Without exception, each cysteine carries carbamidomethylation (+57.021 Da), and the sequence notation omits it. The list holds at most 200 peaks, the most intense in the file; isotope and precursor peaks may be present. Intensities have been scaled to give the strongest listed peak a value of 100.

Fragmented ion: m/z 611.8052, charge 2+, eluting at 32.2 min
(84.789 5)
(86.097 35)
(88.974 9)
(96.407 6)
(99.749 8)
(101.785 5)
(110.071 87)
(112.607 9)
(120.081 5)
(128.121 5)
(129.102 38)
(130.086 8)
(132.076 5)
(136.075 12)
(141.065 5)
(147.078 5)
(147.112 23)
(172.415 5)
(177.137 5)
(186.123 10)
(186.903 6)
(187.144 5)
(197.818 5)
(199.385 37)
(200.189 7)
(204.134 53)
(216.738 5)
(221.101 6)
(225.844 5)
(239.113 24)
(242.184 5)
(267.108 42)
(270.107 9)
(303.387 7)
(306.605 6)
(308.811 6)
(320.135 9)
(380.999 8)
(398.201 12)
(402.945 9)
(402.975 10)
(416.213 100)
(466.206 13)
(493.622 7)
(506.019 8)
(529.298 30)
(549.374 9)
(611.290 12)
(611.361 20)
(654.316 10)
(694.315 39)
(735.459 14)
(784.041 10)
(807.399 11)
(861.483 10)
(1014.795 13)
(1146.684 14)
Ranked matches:
- HEAQLDLPDGK - 99%
Elemental formula: C52H83N15O19; Precursor mass error: -2.5 ppm; Explained intensity: 61%; Bond coverage: 6 of 10; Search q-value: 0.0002; Neutral mass: 1221.596 Da; Order taken from the database: H1-E2, A3-Q4, L5-D6, P8-D9
Peaks accounted for: 416.213 y(4), 110.071 Imm-H, 204.134 y(2), 267.108 b(2), 694.315 b(6), 129.102 y(1)-H2O, 86.097 Imm-L/I, 529.298 y(5), 239.113 a(2), 147.112 y(1), 466.206 b(4), 398.201 y(4)-H2O, 807.399 b(7), 186.123 y(2)-H2O, 320.135 b(3)-H2O, 270.107 internal PDG, 130.086 y(1)-NH3

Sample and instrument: Origin (species): Schistosoma mansoni. Experimental condition: material: esophageal fragment of adult worm; time: adult, 45 days after mouse infection. Peptides were produced with trypsin as the protease. Note that the instrument was Q Exactive HF.